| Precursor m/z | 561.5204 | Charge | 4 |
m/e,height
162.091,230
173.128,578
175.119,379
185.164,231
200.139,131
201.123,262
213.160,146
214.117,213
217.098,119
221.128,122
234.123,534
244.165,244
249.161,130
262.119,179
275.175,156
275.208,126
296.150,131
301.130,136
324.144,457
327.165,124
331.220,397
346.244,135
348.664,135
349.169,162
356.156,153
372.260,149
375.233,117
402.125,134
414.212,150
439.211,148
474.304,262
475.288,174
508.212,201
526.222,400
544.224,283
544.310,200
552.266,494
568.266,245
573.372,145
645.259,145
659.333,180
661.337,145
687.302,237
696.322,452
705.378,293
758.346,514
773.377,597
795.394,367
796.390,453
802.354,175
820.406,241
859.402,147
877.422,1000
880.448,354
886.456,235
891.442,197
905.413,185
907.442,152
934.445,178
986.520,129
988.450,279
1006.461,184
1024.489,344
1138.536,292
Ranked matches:
1. LYHSE[Carbamidomethyl]AFTVNFGDTEEAKK - weak, 60%
2. LYH[Carbamidomethyl]SEAFTVNFGDTEEAKK - very weak, 10%
The doubt is over which residue is modified.
Precursor neutral mass: 2242.052 Da
Assignments for the leading candidate: y2 (275.208); y3 (346.244); y4 (475.288); y6 (705.378); y7 (820.406); y8 (877.422); y8(2+) (439.211); y9 (1024.489); y10 (1138.536); b3 (414.212); b5 (687.302); b6 (758.346); b7 (905.413); b8 (1006.461); y8-H2O (859.402); b8-H2O (988.450); a2 (249.161)

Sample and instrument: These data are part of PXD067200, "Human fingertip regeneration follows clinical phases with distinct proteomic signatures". Organism of origin: Homo sapiens. Sample details: material: wound fluid; clinical group: fingertip amputation wound; treatment: silicone finger cap. Proteins were subjected to digestion with trypsin. Instrument used: Q Exactive HF.